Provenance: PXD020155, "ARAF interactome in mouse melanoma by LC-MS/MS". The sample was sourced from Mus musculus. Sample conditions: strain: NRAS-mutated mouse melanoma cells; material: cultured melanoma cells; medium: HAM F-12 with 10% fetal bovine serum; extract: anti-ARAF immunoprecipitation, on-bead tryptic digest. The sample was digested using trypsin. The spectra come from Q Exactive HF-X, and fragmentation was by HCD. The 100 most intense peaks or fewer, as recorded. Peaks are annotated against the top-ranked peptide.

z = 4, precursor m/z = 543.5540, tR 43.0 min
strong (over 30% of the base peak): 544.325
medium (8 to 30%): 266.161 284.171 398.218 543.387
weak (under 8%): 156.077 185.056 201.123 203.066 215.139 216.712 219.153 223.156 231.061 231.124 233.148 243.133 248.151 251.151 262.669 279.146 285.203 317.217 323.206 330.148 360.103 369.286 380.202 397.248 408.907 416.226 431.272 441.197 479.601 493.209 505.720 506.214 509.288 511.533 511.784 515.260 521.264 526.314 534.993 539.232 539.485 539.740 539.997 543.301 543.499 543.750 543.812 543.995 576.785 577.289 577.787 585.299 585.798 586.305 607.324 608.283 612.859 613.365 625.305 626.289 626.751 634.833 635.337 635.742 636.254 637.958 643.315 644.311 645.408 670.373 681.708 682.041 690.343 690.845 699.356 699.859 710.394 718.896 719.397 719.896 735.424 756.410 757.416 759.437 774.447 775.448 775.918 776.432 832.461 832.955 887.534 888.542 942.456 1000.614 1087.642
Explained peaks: 431.27 is y3 +RQK | 645.41 is y5 +TL | 323.21 is y5(2+) | 774.45 is y6 +E | 887.53 is y7 +I | 1000.61 is y8 +I | 1087.64 is y9 +S | 612.86 is y10(2+) +H | 408.91 is y10(3+) | 670.37 is y11(2+) +D | 718.90 is y12(2+) +P | 479.60 is y12(3+) | 775.92 is y13(2+) +N | 681.71 is y17(3+) | 511.53 is y17(4+) | 266.16 is b2 +KH | 735.42 is b6 | 832.46 is b7 +P | 586.31 is b10(2+) +DHS | 710.39 is y12-NH3(2+) | 248.15 is b2-H2O | 577.29 is b10-H2O(2+) | 511.78 is y17(4+) 13C | 577.79 is b10-H2O(2+) 13C | 613.37 is y10(2+) 13C | 682.04 is y17(3+) 13C | 719.40 is y12(2+) 13C | 719.90 is y12(2+) 13C2 | 775.45 is y6 13C | 888.54 is y7 13C
Leading candidate: KHLEINPDHSIIETLRQK [0.99]
Mods: none
Theoretical neutral mass: 2170.1859 Da
Matched intensity: 20%
Backbone bonds with an ion: 12 of 17
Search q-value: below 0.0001
Protein: Heat shock protein HSP 90-alpha (Hsp90aa1, P07901)
Order not shown by the fragments: L3-I5, T14-L15, R16-K18